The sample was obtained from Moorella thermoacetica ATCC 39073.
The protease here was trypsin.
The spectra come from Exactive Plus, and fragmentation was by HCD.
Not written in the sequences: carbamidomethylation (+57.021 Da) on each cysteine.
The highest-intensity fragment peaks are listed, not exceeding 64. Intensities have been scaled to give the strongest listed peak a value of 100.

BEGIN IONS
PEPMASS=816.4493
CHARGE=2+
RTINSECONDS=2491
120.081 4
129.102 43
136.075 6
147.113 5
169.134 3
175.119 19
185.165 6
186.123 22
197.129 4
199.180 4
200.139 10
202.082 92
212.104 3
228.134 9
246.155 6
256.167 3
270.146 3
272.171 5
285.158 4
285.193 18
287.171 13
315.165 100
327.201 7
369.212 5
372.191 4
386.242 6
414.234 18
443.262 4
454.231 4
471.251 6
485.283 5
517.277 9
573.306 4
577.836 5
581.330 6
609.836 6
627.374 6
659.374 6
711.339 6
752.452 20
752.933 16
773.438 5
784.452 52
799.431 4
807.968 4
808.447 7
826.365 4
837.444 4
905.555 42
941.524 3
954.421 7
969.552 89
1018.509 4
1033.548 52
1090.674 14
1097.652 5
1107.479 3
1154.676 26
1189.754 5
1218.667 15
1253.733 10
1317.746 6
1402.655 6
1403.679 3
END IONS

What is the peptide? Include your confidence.
SNIVGKPVAM(+15.99)M(+15.99)LLAR
Est. probability: 99%

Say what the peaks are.
int PV-CO 169.134, y1 175.119, int GK 186.123, int PV 197.129, int NI-CO 200.139, b2 202.082, int NI 228.134, y2 246.155, int VGK 285.193, a3 287.171, b3 315.165, int NIV 327.201, a4 386.242, b4 414.234, a5 443.262, b5-NH3 454.231, b5 471.251, y9-CH4SO²⁺ 485.283, y9²⁺ 517.277, y11-CH4SO²⁺ 577.836, y10²⁺ 581.330, y11²⁺ 609.836, y12-CH4SO²⁺ 627.374, y12²⁺ 659.374, p-CH4SO²⁺ 784.452, y9-CH4SO 969.552, y9 1033.548, y10-CH4SO 1097.652, y11-CH4SO 1154.676, y11 1218.667, y12-CH4SO 1253.733, y12 1317.746

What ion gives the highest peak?
The peak at m/z 315.165 comes from b3, that is, the first 3 residues (SNI), charge 1+.

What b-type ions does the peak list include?
b2, b3, b4 and b5.

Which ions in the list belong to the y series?
y1, y2, y9, y10, y11 and y12.